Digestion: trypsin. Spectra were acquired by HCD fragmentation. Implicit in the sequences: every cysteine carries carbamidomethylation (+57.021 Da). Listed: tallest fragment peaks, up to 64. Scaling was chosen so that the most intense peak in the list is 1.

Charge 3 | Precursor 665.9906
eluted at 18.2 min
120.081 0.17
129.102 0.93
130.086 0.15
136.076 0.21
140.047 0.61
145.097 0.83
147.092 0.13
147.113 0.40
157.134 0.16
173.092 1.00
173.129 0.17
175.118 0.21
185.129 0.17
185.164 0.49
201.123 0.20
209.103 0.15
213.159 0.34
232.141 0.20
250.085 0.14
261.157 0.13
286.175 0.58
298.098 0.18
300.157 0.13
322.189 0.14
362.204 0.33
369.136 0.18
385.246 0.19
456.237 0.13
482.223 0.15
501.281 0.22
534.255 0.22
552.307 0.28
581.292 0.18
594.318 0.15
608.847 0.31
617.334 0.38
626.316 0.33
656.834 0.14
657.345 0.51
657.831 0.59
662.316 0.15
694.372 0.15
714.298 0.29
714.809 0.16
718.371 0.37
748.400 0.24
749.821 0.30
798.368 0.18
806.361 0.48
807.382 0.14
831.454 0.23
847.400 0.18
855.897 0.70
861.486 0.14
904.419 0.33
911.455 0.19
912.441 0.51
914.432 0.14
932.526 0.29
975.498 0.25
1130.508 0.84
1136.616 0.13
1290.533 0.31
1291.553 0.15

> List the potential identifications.
TAIVIAHCPEGGQQGN(deam)TNK [probable]

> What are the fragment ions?
129.102 -> y1-H2O, 130.086 -> y1-NH3, 145.097 -> a2, 147.113 -> y1, 157.134 -> int. AI-CO, 173.092 -> b2, 185.129 -> int. AI, 185.164 -> int. IV-CO, 209.103 -> int. AH, 213.159 -> int. IV, 261.157 -> y2, 286.175 -> b3, 298.098 -> int. HC, 322.189 -> int. IAH, 362.204 -> y3, 369.136 -> int. AHC, 385.246 -> b4, 534.255 -> y5, 662.316 -> y6, 714.298 -> y13(2+), 749.821 -> y14(2+), 806.361 -> y15(2+), 847.400 -> y8, 855.897 -> y16(2+), 904.419 -> y9, 912.441 -> y17(2+), 1130.508 -> y11, 1290.533 -> y12

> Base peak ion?
Ion: b2. m/z: 173.092. Corresponds to the first 2 residues (TA), charge 1+.

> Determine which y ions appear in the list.
y1, y2, y3, y5, y6, y8, y9, y11, y12, y13, y14, y15, y16 and y17.